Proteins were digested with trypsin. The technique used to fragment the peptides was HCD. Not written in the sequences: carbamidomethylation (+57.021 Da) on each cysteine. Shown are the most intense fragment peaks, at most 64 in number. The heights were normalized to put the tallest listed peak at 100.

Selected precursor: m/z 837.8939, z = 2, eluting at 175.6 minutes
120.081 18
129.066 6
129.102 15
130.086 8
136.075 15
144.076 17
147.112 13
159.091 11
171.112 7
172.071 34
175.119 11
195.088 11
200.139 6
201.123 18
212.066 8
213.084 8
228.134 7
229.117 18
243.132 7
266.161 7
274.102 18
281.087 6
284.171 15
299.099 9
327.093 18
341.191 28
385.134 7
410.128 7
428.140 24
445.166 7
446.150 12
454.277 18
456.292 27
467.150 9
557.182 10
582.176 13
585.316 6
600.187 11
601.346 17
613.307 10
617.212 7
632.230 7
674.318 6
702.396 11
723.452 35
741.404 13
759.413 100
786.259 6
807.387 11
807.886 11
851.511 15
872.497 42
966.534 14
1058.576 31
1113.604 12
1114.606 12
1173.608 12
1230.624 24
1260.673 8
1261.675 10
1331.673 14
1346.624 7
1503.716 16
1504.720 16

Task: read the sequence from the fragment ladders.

Precursor (2+) at m/z 837.8939: neutral mass 1673.773 Da.

The y ions, taken from the C-terminus, build up from water plus a proton (19.018):
y1 147.112: +128.094 = K
y2 284.171: +137.059 = H
y3 341.191: +57.020 = G
y4 454.277: +113.086 = L/I
y5 601.346: +147.069 = F
y6 702.396: +101.050 = T
y7 759.413: +57.017 = G
y8 872.497: +113.084 = L/I
y9 1058.576: +186.079 = W
y10 1173.608: +115.032 = D
y11 1230.624: +57.016 = G
y12 1331.673: +101.049 = T
y14 1503.716: +172.043 = a gap, perhaps D + G
Beyond the last y ion, up to the whole peptide (MH+): 171.06 = a gap, perhaps G + N

b series, reading in from the N-terminus, initial value a proton (1.007):
b 172.071: +171.064 = a gap, perhaps G + N
b 445.166: +273.095 = a gap, perhaps C(+57.02) + L/I, or S + W
b 617.212: +172.046 = a gap, perhaps D + G

Combined: {171.064}{172.043}TGDWLGTFLGHK. These steps give only the mass of each gap. Mass does not tell L from I, so L stands for either.

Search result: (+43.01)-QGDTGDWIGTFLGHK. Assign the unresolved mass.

(+43.01)-Q accounts for the 171.064 gap (calc. 171.064).
GD accounts for the 172.043 gap (calc. 172.048).
Whole peptide: calculated 1673.780 Da, measured 1673.773.

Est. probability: 0.99
Interpreted peaks:
mz,ion
147.112,y1
284.171,y2
341.191,y3
454.277,y4
601.346,y5
702.396,y6
759.413,y7
872.497,y8
1058.576,y9
1173.608,y10
1230.624,y11
1331.673,y12
1503.716,y14
172.071,b1
445.166,b4
617.212,b6
129.102,y1-H2O
130.086,y1-NH3
266.161,y2-H2O
741.404,y7-H2O
212.066,b2-NH3
327.093,b3-NH3
428.140,b4-NH3
600.187,b6-NH3
786.259,b7-NH3
144.076,a1
195.088,GH internal
274.102,GDT internal
120.081,immonium F
159.091,immonium W
1504.720,y14 13C
Looks chimeric with: LGLEFFDQPAVPLAR (2+, m/z 836.95): b2 171.112, y1 175.119, y4 456.292, y7 723.452, y8 851.511, y9 966.534, y10 1113.604, y11 1260.673